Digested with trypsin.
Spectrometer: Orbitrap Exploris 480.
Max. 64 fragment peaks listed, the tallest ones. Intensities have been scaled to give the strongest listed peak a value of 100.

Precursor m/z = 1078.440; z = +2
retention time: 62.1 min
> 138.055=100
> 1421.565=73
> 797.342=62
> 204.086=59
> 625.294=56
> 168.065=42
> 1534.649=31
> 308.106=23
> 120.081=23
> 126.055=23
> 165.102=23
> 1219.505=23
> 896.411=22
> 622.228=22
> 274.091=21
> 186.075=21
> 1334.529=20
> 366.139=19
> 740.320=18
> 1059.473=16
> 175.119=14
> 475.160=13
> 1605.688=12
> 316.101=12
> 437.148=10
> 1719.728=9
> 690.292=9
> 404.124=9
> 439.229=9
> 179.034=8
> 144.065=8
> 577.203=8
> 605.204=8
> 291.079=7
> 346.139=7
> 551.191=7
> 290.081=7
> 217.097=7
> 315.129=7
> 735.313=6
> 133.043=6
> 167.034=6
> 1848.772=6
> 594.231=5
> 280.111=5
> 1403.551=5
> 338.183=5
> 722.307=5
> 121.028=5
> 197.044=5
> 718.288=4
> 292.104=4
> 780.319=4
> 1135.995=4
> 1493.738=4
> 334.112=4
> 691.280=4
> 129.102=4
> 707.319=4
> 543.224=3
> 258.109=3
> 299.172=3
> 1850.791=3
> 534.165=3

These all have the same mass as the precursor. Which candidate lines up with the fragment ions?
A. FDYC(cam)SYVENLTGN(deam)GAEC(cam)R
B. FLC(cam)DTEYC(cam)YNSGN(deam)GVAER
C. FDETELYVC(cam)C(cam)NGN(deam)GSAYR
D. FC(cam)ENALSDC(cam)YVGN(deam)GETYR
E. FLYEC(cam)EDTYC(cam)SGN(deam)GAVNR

Option: D; peptide: FC(cam)ENALSDC(cam)YVGN(deam)GETYR.

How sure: near certain, 99%
Fragment matches:
  175.119 y(1)
  338.183 y(2)
  439.229 y(3)
  625.294 y(5)
  740.320 y(6)
  797.342 y(7)
  896.411 y(8)
  1059.473 y(9)
  1219.505 y(10)
  1334.529 y(11)
  1421.565 y(12)
  1534.649 y(13)
  1605.688 y(14)
  1719.728 y(15)
  1848.772 y(16)
  308.106 b(2)
  437.148 b(3)
  551.191 b(4)
  622.228 b(5)
  735.313 b(6)
  722.307 y(6)-H2O
  780.319 y(7)-NH3
  1403.551 y(12)-H2O
  534.165 b(4)-NH3
  605.204 b(5)-NH3
  718.288 b(6)-NH3
  280.111 a(2)
  594.231 a(5)
  707.319 a(6)
  290.081 C(cam)E internal
  299.172 NAL internal
  315.129 ENA internal
  404.124 C(cam)EN internal
  475.160 C(cam)ENA internal
  120.081 immonium F
  133.043 immonium C(cam)